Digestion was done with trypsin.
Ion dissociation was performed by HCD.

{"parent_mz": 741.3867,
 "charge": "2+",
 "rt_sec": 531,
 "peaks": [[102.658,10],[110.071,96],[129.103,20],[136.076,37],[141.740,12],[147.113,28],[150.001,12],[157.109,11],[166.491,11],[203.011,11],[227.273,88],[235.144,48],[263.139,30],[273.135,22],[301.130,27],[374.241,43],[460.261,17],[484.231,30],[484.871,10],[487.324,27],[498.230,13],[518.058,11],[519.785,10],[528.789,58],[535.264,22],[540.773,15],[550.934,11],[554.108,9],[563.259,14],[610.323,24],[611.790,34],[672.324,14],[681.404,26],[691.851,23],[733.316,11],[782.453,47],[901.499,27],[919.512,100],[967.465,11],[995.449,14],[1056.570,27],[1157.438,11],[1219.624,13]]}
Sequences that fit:
1) VYYHHTGHIGGIK, high
Mods: none; Share of listed intensity explained: 75%; Bond coverage: 10 of 12; Neutral mass: 1480.759 Da; Residues the ladder does not order: G7-H8
Ions assigned: imm H at 110.071, y1-18 at 129.103, imm Y at 136.076, y1 at 147.113, a2 at 235.144, b2 at 263.139, YH-28 internal at 273.135, YH internal at 301.130, y4 at 374.241, y9(2+) at 460.261, y5 at 487.324, b8(2+) at 498.230, y10-18(2+) at 519.785, y10(2+) at 528.789, a4 at 535.264, b4 at 563.259, y11(2+) at 610.323, b11(2+) at 611.790, y7 at 681.404, y12(2+) at 691.851, y8 at 782.453, y9-18 at 901.499, y9 at 919.512, b8 at 995.449, y10 at 1056.570, y11 at 1219.624